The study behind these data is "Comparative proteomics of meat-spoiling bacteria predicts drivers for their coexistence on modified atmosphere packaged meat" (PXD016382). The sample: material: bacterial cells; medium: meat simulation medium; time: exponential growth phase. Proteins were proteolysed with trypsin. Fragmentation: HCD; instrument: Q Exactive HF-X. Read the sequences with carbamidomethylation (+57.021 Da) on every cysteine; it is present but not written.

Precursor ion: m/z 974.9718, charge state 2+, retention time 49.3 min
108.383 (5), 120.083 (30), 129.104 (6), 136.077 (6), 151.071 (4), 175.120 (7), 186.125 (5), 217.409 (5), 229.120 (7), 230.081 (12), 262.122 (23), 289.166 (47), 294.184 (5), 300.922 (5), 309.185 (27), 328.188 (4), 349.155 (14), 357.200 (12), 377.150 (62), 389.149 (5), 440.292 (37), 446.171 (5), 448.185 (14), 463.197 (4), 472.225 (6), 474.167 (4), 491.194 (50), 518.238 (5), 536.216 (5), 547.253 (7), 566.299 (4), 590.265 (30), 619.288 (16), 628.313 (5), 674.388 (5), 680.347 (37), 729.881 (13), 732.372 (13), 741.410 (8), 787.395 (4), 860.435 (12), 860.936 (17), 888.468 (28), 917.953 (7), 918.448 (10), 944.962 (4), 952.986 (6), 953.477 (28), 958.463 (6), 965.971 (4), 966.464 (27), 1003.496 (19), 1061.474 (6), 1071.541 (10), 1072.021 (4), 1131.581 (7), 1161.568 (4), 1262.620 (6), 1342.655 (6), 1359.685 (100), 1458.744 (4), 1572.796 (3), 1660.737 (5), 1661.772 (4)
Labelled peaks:
m/z 175.120: y1
m/z 289.166: y2
m/z 518.238: y4
m/z 619.288: y5
m/z 732.372: y6
m/z 888.468: y8
m/z 1003.496: y9
m/z 1131.581: y10
m/z 566.299: y10^2
m/z 1262.620: y11
m/z 1359.685: y12
m/z 680.347: y12^2
m/z 1458.744: y13
m/z 729.881: y13^2
m/z 1572.796: y14
m/z 860.435: y15^2
m/z 917.953: y16^2
m/z 230.081: b2
m/z 377.150: b3
m/z 491.194: b4
m/z 590.265: b5
m/z 1061.474: b9
m/z 1342.655: y12-NH3
m/z 474.167: b4-NH3
m/z 349.155: a3
m/z 463.197: a4
m/z 965.971: prec-H2O^2
m/z 966.464: prec-NH3^2
m/z 262.122: int(FN)
m/z 357.200: int(PMK)
m/z 472.225: int(PMKD)
m/z 120.083: imm. F
m/z 860.936: y15^2 13C
m/z 918.448: y16^2 13C
Leading candidate: (+43.01)-ADFNVPMKDGVITNDNR 90%
Molecular formula: C81H129N25O29S | Theoretical neutral mass: 1947.9109 Da | Precursor error: +9.3 ppm | Backbone bonds with an ion: 14 of 16 | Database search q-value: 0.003 | Residues the ladder does not order: G10-V11, N14-D15